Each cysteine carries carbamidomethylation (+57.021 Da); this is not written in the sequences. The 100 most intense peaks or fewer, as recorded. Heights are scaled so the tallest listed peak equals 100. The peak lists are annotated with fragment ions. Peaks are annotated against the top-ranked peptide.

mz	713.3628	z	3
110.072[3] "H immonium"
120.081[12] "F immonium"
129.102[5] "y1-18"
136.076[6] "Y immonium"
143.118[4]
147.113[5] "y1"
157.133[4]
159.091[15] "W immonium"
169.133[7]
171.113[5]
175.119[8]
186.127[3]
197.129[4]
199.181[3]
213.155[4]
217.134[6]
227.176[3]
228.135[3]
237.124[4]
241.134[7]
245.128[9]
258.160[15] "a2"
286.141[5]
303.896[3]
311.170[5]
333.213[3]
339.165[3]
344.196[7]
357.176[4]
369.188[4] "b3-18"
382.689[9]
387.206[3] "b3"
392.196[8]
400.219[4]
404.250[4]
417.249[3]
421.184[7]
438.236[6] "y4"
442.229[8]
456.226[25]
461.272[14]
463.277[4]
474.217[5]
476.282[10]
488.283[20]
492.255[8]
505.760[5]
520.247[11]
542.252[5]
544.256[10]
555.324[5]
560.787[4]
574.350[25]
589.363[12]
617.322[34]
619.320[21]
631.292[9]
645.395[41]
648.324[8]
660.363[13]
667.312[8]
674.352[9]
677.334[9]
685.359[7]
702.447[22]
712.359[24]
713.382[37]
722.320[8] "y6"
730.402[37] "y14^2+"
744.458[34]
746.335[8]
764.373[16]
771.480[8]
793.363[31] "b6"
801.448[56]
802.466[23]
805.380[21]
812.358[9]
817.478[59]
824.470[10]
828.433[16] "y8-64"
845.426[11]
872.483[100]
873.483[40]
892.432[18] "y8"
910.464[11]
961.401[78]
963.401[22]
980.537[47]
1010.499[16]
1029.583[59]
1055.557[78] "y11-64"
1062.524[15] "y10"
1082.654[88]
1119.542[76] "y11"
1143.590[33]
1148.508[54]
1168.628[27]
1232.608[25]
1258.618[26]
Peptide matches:
* WVTYENLLGGIVAM(ox)HSGFK - secure
Modified residues: oxidation on M14 | Share of listed intensity explained: 20% | Cleavages seen: 9 of 18 | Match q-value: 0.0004 | Neutral mass: 2137.067 Da | Order taken from the database: W1-T3, Y4-E5, G10-I11, V12-A13, M14-H15, S16-F18
Apparently also in the isolation window: FPFVPGHEVVGEVVAIGASVK/3 at m/z 713.39, with 245.128 [b2]; 333.213 [y3]; 392.196 [b3]; 404.250 [y4]; 461.272 [y5]; 645.395 [y7]; 744.458 [y8]

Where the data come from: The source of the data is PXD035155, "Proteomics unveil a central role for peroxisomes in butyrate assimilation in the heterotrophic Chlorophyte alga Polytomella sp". Origin (species): Polytomella sp. SAG 198.80. Conditions of this sample: strain: SAG 198.80; material: cells; medium: HBP medium with butyrate (1 gC/L); time: exponential growth phase. Proteins were proteolysed with trypsin. Analysis was carried out on Q Exactive HF.